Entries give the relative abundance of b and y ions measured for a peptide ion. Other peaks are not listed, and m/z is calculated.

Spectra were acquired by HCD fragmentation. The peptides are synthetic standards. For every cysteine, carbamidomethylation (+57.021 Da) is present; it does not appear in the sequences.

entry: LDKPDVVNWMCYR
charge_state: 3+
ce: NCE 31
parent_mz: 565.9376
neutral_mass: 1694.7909
mz_array: [175.1190,229.1183,249.6101,334.6843,338.1823,357.2133,384.2185,441.2400,498.2129,569.2930,629.2534,668.3614,670.2997,734.3472,767.4298,791.8607,815.3327,881.4727,929.3757,1028.4441,1067.5520,1339.5922]
intensity_array: [2135,617,206,292,2180,317,223,231,10000,900,8037,6133,328,1709,1871,284,4927,2290,6299,285,371,310]
ion: ["y1","b2","y3(2+)","b6(2+)","y2","b3","b7(2+)","b8(2+)","y3","b5","y4","b6","y10(2+)","y11(2+)","b7","y12(2+)","y5","b8","y6","y7","b9","y10"]

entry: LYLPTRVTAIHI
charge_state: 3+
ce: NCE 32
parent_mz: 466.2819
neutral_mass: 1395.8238
mz_array: [132.1019,269.1608,277.1547,504.3035,560.8455,642.3771,1007.5997,1015.5935]
intensity_array: [6255,10000,6841,9053,6553,3457,2295,3579]
ion: ["y1","y2","b2","y9(2+)","y10(2+)","y11(2+)","y9","b9"]

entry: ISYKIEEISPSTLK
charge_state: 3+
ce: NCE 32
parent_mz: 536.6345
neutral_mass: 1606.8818
mz_array: [147.1128,201.1234,260.1969,273.1683,316.6843,361.2445,432.2291,448.2766,492.2816,502.2690,532.2871,545.3293,605.3657,622.8585,632.3614,704.3901,734.4083,745.4454,747.9061,863.4509,874.4880,976.5350,1003.5306,1116.6146,1244.7096]
intensity_array: [2673,3623,1344,2866,1270,1145,545,1627,3667,369,307,10000,567,3376,9800,2244,892,2971,5908,5522,2374,862,4932,4043,342]
ion: ["y1","b2","y2","y5(2+)","y6(2+)","y3","b7(2+)","y4","b4","y9(2+)","b9(2+)","y5","b5","y11(2+)","y6","y12(2+)","b6","y7","y13(2+)","b7","y8","b8","y9","y10","y11"]

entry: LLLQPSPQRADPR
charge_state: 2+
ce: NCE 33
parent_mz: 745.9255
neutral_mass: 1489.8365
mz_array: [175.1190,227.1754,272.1717,340.2595,1023.5330,1033.6152,1219.6793]
intensity_array: [979,242,10000,37,41,46,6763]
ion: ["y1","b2","y2","b3","y9","b9","b11"]

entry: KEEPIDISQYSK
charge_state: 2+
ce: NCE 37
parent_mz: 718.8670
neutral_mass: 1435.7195
mz_array: [147.1128,234.1448,258.1448,356.6792,387.1874,397.2082,456.7373,477.2505,484.2402,525.2667,525.7769,597.3243,602.2982,612.2988,712.3512,725.3828,825.4352,840.4098,912.4673,953.4938,1040.5259,1050.5466,1179.5892,1203.5892,1290.6212,1308.6318]
intensity_array: [3885,8633,2790,145,6428,6537,364,66,259,2424,957,1314,250,10000,4001,4778,1470,5392,839,1561,1223,7997,1490,215,454,1091]
ion: ["y1","y2","b2","b6(2+)","b3","y3","b8(2+)","y8(2+)","b4","y4","y9(2+)","b5","b10(2+)","y5","b6","y6","b7","y7","b8","y8","b9","y9","y10","b10","b11","y11"]

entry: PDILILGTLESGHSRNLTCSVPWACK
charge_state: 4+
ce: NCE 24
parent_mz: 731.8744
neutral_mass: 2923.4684
mz_array: [147.1128,213.0870,307.1435,326.1711,331.1600,378.1806,439.2551,552.3392,564.2599,606.3354,620.6262,640.0179,661.3126,673.8694,693.3615,701.3351,717.3854,722.3721,735.0176,746.3634,754.0248,760.3810,789.8794,791.7195,829.4141,847.4131,858.4089,867.1088,904.8035,930.4356,943.1458,994.9569,1051.4989,1108.4915,1130.5336,1132.5889,1187.0756,1243.6176]
intensity_array: [1345,9585,1026,8672,1395,643,5498,3823,576,560,988,789,5732,1299,327,1117,1560,1697,1031,1959,7505,734,862,10000,8267,1193,1015,5156,3569,2146,1241,1514,1153,496,1992,757,968,500]
ion: ["y1","b2","y2","b3","y5(2+)","y3","b4","b5","y4","b17(3+)","y16(3+)","b18(3+)","y5","b13(2+)","b19(3+)","y18(3+)","b14(2+)","b20(3+)","y19(3+)","y12(2+)","y20(3+)","y6","y13(2+)","y21(3+)","y22(3+)","y7","y14(2+)","y23(3+)","y24(3+)","y16(2+)","y25(3+)","y17(2+)","y18(2+)","y9","y20(2+)","b21(2+)","y21(2+)","y22(2+)"]

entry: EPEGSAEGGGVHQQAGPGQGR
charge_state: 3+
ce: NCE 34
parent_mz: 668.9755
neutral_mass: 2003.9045
mz_array: [175.1190,227.1026,232.1404,257.6403,356.1452,360.1990,413.1667,417.2205,449.7281,500.1987,514.2732,518.2576,554.2387,567.7917,571.2947,596.3025,618.2680,624.8132,642.3318,653.3240,682.2973,700.2784,717.8453,753.3638,757.2999,770.3904,796.8798,823.3637,825.3906,871.3428,889.9119,898.4490,970.4113,1035.5078,1107.4701,1134.5763,1191.5978,1248.6193,1305.6406]
intensity_array: [622,9658,1211,222,3589,304,955,383,273,369,2578,3699,1210,457,5195,509,762,1173,4197,5903,742,649,3894,4397,221,3926,2705,214,6841,376,10000,4207,664,3013,327,249,282,320,919]
ion: ["y1","b2","y2","y5(2+)","b3","y3","b4","y4","y9(2+)","b5","y5","y10(2+)","b12(2+)","y11(2+)","y6","y12(2+)","b13(2+)","y13(2+)","y7","y14(2+)","b14(2+)","b7","y15(2+)","y16(2+)","b8","y8","y17(2+)","b18(2+)","y18(2+)","b10","y19(2+)","y9","b11","y10","b12","y11","y12","y13","y14"]

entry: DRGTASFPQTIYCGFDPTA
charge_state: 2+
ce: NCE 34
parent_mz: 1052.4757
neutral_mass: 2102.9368
mz_array: [191.1026,288.1554,403.1823,430.2045,501.2416,531.2542,588.2736,735.3420,767.3029,832.3948,930.3662,960.4534,1061.5011,1174.5851,1337.6484]
intensity_array: [2168,10000,1790,470,665,417,1447,5723,542,445,540,1379,1578,2559,1194]
ion: ["y2","y3","y4","b4","b5","b10(2+)","b6","b7","y7","b8","y8","b9","b10","b11","b12"]

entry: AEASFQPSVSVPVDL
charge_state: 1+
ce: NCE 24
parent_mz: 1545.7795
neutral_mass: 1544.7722
mz_array: [272.1241,359.1561,443.2500,506.2245,542.3184,629.3505,634.2831,728.4189,731.3359,818.3679,912.5037,917.4363,1004.4683,1040.5623,1103.5367,1187.6306,1200.5895,1274.6627,1299.6580,1345.6998,1414.6849]
intensity_array: [78,166,1376,265,260,96,3774,119,370,674,8027,4902,1766,1029,10000,256,165,259,924,218,724]
ion: ["b3","b4","y4","b5","y5","y6","b6","y7","b7","b8","y9","b9","b10","y10","b11","y11","b12","y12","b13","y13","b14"]

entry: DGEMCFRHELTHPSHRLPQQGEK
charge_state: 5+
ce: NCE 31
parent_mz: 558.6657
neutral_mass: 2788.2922
mz_array: [147.1128,173.0557,302.0983,333.1768,364.8685,426.2301,461.2354,471.9164,478.2696,586.3078,631.9941,638.8415,686.3468,707.3709,733.0507,757.8948,786.3942,814.4368]
intensity_array: [2391,2252,1984,411,377,10000,988,1073,436,1304,1003,9282,1224,878,866,594,1410,663]
ion: ["y1","b2","b3","y3","y9(3+)","y11(3+)","y4","y12(3+)","y8(2+)","y15(3+)","y16(3+)","y11(2+)","y6","y12(2+)","y18(3+)","y13(2+)","y19(3+)","y14(2+)"]

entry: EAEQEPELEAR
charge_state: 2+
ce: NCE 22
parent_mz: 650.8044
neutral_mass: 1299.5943
mz_array: [175.1190,201.0870,246.1561,330.1296,357.6927,375.1987,458.1881,486.2433,488.2827,550.7646,586.2831,587.2308,617.3253,714.3781,813.3261,843.4207,926.4102,971.4792,1055.4528,1100.5219,1126.4899]
intensity_array: [308,472,940,617,417,892,609,527,416,827,237,1943,287,10000,67,2283,184,1171,160,375,63]
ion: ["y1","b2","y2","b3","y6(2+)","y3","b4","y8(2+)","y4","y9(2+)","y10(2+)","b5","y5","y6","b7","y7","b8","y8","b9","y9","b10"]

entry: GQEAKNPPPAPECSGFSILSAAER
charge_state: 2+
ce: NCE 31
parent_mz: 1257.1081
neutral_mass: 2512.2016
mz_array: [175.1190,186.0873,315.1299,386.1670,514.2620,533.2678,628.3049,725.3577,762.3616,846.4065,894.9329,934.4358,943.4593,990.5003,1000.4807,1064.5282,1100.0468,1164.5681,1297.6205,1523.7158,1691.8058,1788.8585,1885.9113,1999.9542]
intensity_array: [527,826,952,1365,605,368,5073,812,256,839,3877,267,10000,393,280,593,634,241,341,1730,1167,2091,6470,790]
ion: ["y1","b2","b3","b4","b5","y5","b6","b7","y14(2+)","y16(2+)","y17(2+)","b18(2+)","y18(2+)","b10","y19(2+)","y20(2+)","y21(2+)","y22(2+)","y12","y14","y16","y17","y18","y19"]